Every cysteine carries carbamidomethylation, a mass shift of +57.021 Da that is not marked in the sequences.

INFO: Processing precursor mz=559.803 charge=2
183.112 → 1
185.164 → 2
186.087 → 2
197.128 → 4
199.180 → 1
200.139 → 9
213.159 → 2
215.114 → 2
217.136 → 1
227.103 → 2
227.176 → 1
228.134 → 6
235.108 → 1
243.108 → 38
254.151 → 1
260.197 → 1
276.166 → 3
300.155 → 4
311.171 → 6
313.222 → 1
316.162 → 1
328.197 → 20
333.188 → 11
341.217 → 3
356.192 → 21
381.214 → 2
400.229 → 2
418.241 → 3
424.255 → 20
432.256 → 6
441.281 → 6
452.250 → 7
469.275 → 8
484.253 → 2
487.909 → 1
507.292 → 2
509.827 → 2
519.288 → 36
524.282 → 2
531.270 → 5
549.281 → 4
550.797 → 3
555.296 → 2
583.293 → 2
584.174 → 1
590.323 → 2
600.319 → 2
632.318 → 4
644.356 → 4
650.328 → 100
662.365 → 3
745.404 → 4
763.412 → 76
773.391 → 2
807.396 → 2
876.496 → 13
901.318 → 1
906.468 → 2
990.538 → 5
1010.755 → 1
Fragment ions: {"y2+": 276.166, "y3+": 333.188, "y4+": 432.256, "y5+": 519.288, "y6+": 650.328, "y7+": 763.412, "y8+": 876.496, "y9+": 990.538, "b3+": 243.108, "b4+": 356.192, "b5+": 469.275, "b6+": 600.319, "y3-NH3+": 316.162, "y6-H2O+": 632.318, "y7-H2O+": 745.404, "b5-NH3+": 452.250, "b6-NH3+": 583.293, "a3+": 215.114, "a4+": 328.197, "a5+": 441.281, "p-H2O++": 550.797, "AN internal": 186.087, "LL-CO internal": 199.180, "NL-CO internal": 200.139, "LL internal": 227.176, "NL internal": 228.134, "NLL internal": 341.217, "SVGR internal": 400.229}
Plausible peptides:
- GANLLMSVGRT (0.99)
Molecular formula: C46H83N15O15S
Explained intensity: 82%
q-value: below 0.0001
Source protein: Prohibitin (CTHT_0063420, G0SEE1)
Position in protein: 266-276
Order not fixed by the main ion series: G1-A2, R10-T11

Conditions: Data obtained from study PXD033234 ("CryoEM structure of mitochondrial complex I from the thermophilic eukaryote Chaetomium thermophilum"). The sample material stems from Thermochaetoides thermophila. Experimental condition: material: purified mitochondrial complex I. Digestion of the proteins employed trypsin. MS2 spectra: HCD, acquired on Orbitrap Fusion Lumos.